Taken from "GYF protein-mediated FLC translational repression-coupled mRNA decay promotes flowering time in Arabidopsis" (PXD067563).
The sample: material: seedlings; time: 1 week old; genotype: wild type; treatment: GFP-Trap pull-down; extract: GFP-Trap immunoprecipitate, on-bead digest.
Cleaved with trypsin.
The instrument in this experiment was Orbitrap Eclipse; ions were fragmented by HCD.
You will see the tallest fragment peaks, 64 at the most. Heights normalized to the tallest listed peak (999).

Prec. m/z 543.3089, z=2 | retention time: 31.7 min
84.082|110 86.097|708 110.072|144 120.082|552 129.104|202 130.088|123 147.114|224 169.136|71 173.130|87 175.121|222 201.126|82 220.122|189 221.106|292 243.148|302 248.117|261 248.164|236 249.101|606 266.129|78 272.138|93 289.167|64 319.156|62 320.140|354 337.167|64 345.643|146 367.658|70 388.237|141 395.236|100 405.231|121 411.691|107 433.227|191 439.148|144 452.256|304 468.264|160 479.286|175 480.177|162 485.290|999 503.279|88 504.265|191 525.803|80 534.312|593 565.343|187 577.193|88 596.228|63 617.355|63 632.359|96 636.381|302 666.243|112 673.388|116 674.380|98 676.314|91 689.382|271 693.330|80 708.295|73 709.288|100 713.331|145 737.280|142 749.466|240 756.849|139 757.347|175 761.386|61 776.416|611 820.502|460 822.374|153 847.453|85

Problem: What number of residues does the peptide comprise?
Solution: Number of residues: 10.

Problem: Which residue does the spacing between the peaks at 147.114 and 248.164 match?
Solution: The peaks are 101.050 apart, matching threonine (T) with residue mass 101.048.

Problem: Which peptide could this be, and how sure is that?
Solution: QHALAIGFTK - 99%

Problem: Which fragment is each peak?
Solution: immonium K-NH3 at 84.082, immonium L/I at 86.097, immonium H at 110.072, immonium F at 120.082, y1-H2O at 129.104, y1-NH3 at 130.088, y1 at 147.114, b2-H2O at 248.117, y2 at 248.164, b2-NH3 at 249.101, b2 at 266.129, b3-H2O at 319.156, b3-NH3 at 320.140, b3 at 337.167, y3 at 395.236, b4-NH3 at 433.227, y4 at 452.256, y9++ at 479.286, b5-H2O at 503.279, b5-NH3 at 504.265, p-H2O++ at 534.312, y5 at 565.343, b6-NH3 at 617.355, y6 at 636.381, b7-H2O at 673.388, y7 at 749.466, y8 at 820.502

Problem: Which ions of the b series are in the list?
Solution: b2 and b3.

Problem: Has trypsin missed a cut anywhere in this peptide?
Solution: Zero.

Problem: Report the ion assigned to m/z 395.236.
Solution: The ion y3 accounts for m/z 395.236: the last 3 residues (FTK), charge 1+.

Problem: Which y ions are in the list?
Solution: y1, y2, y3, y4, y5, y6, y7, y8 and y9.